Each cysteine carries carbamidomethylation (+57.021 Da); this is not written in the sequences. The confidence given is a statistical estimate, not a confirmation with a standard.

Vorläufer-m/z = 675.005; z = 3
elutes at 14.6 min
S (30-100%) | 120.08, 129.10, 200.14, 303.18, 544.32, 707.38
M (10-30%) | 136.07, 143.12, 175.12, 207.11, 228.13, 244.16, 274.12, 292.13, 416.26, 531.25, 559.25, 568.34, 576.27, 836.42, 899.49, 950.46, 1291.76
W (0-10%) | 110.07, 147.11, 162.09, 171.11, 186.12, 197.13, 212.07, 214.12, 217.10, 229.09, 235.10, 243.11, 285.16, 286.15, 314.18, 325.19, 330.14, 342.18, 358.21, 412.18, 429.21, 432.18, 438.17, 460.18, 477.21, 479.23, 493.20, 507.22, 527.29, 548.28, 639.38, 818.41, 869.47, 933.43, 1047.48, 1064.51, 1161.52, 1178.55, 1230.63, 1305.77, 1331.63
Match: FSGANVVGLNNNEYQIQR 0.99
Modifications: none | Molecular formula: C87H135N27O29 | Matched intensity: 66% | Protein's organism: Dictyostelium discoideum | Order not fixed by the main ion series: F1-S2, A4-N5, V7-L9
Annotation: 200.14 is internal LN-CO, 707.38 is y5, 120.08 is F immonium, 544.32 is y4, 303.18 is y2, 416.26 is y3, 175.12 is y1, 228.13 is internal LN, 836.42 is y6, 136.07 is Y immonium, 207.11 is a2, 576.27 is b6, 950.46 is y7, 559.25 is b6-NH3, 292.13 is b3, 274.12 is b3-H2O, 143.12 is internal GL-CO, 460.18 is b5-NH3, 1064.51 is y8, 342.18 is internal LNN, 527.29 is y4-NH3, 229.09 is internal NN, 477.21 is b5, 1161.52 is y9-NH3, 186.12 is internal NV-CO, 818.41 is y6-H2O, 243.11 is internal GAN, 286.15 is y2-NH3, 235.10 is b2, 330.14 is internal SGAN, 548.28 is a6, 1178.55 is y9, 171.11 is internal GL, 1331.63 is y11-NH3, 214.12 is internal NV, 285.16 is internal ANV, 933.43 is y7-NH3, 1047.48 is y8-NH3, 217.10 is b2-H2O

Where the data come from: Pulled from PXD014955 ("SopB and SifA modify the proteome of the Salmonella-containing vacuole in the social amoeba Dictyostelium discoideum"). The study's record names Dictyostelium discoideum and Salmonella enterica subsp. enterica serovar Typhimurium str. 14028S. The peptides come from proteins digested with trypsin. Measured on Q Exactive (HCD).